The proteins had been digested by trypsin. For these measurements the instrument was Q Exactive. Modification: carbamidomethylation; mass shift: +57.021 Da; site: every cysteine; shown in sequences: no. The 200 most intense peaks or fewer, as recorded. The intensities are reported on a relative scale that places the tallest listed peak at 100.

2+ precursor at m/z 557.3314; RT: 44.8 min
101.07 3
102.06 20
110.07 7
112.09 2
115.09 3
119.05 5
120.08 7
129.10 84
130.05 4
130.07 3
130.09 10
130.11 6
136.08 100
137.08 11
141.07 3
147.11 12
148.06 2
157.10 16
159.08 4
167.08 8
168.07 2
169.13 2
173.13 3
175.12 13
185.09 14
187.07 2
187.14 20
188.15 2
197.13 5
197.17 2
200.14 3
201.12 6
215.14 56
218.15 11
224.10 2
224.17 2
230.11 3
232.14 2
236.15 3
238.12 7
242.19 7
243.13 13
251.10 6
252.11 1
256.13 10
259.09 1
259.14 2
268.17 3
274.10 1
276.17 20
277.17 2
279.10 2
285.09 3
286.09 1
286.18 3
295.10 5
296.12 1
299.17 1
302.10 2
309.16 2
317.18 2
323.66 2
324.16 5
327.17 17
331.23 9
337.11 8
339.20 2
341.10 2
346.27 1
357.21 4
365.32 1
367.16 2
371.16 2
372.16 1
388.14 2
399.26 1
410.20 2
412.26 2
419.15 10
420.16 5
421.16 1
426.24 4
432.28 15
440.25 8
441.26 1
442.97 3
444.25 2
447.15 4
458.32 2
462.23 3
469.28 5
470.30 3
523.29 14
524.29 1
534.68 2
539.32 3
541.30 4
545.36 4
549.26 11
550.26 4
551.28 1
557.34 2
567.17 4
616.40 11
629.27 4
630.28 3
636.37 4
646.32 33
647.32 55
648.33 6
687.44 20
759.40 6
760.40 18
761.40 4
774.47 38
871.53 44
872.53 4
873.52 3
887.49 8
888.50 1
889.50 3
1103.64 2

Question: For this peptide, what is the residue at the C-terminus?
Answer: K, that is, lysine.

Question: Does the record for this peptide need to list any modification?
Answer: No modifications to list.

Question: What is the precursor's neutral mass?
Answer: 1112.648 Da; that is (m/z − 1.00728) times 2.

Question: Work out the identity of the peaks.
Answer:
imm(E)	102.06
y1-H2O	129.10
y1-NH3	130.09
y1	147.11
y2-H2O	200.14
y2-NH3	201.12
a2	215.14
y2	218.15
internal SAA	230.11
internal PSA-H2O	238.12
b2	243.13
internal PSA	256.13
internal ALT-H2O	268.17
internal ALT	286.18
internal PSAA	327.17
y3	331.23
internal AALT	357.21
internal ALTL	399.26
y4	432.28
internal PSAAL	440.25
internal PSAALT	541.30
y5	545.36
b6-H2O	551.28
y6	616.40
y7	687.44
y8	774.47
y9	871.53
y9 isotope	872.53

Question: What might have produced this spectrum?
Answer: IEPSAALTLAK
Reliability: 0.99
Alternative assignments: none found